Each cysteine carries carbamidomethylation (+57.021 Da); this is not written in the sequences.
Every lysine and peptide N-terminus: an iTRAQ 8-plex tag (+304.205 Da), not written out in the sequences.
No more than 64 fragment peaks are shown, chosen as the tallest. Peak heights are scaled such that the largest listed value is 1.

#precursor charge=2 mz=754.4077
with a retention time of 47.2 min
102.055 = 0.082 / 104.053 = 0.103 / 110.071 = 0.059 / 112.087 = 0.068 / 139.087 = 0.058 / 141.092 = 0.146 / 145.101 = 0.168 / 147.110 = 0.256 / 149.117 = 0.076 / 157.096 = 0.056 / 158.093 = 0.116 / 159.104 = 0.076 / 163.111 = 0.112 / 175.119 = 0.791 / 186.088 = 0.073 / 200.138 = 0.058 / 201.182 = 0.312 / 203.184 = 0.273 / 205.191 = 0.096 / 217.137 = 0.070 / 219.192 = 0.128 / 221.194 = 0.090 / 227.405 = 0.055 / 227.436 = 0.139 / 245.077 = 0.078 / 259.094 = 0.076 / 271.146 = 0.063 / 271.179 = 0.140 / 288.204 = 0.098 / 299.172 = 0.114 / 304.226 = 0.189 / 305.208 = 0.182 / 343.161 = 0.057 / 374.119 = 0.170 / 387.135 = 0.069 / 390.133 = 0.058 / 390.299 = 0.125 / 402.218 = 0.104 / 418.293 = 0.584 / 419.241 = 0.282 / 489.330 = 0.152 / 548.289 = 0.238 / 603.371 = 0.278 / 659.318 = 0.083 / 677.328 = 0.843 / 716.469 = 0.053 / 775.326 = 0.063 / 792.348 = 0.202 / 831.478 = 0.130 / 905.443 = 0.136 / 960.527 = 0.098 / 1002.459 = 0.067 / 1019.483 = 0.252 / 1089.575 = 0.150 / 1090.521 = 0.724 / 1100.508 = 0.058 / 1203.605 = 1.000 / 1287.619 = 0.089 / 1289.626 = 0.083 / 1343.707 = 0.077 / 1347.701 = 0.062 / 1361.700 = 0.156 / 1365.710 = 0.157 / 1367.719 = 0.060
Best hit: LANIDEEMLR
Conf.: 0.99
PTMs: only the fixed ones | Molecular formula: C57[13C]7H110N17[15N]O21S | Cleavages seen: 9 of 9 | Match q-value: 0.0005 | Protein: Arginine--tRNA ligase, cytoplasmic (RARS1, A0A452FHC1) | Position in protein: 547-556 | Species: Capra hircus
Peaks accounted for: 102.06 E immonium | 104.05 M immonium | 112.09 R-17 immonium | 158.09 y1-17 | 175.12 y1 | 186.09 int(AN) | 245.08 int(DE) | 259.09 int(EE) | 271.18 y2-17 | 288.20 y2 | 299.17 int(ANI) | 343.16 int(NID) | 374.12 int(DEE) | 390.13 int(EEM) | 390.30 a1 | 402.22 y3-17 | 418.29 b1 | 419.24 y3 | 489.33 b2 | 548.29 y4 | 603.37 b3 | 659.32 y5-18 | 677.33 y5 | 716.47 b4 | 775.33 y6-17 | 792.35 y6 | 831.48 b5 | 905.44 y7 | 960.53 b6 | 1002.46 y8-17 | 1019.48 y8 | 1089.58 b7 | 1090.52 y9 | 1203.61 b8-17

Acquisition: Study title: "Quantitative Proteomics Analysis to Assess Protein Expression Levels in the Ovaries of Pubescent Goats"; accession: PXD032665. The sample is from Capra hircus. Sample conditions: strain: Anhui white goat; material: ovary; itraq mix: prepubertal and pubertal ovaries. Cleaved with trypsin. The measurements were made on Q Exactive HF.